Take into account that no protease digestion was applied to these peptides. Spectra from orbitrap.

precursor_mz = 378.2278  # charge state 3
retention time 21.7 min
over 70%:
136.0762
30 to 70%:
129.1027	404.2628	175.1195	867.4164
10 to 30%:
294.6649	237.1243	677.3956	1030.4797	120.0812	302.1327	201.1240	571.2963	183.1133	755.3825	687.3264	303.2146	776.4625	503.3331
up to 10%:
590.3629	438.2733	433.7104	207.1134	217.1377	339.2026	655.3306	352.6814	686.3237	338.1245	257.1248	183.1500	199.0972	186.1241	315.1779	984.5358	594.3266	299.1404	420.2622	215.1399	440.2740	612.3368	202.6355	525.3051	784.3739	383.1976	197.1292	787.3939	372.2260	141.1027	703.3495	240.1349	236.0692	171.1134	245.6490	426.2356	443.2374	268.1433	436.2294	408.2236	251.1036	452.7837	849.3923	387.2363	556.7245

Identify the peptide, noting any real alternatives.
EVKVSSVTKR - 99%

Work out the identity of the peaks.
175.1195 y1
201.1240 a2
202.6355 y3^2
303.2146 y2
339.2026 y6^2
372.2260 parent-H2O^3
387.2363 y3-NH3
404.2628 y3
438.2733 b4-H2O
452.7837 y8^2
503.3331 y4
525.3051 b5-H2O
590.3629 y5
612.3368 b6-H2O
677.3956 y6
776.4625 y7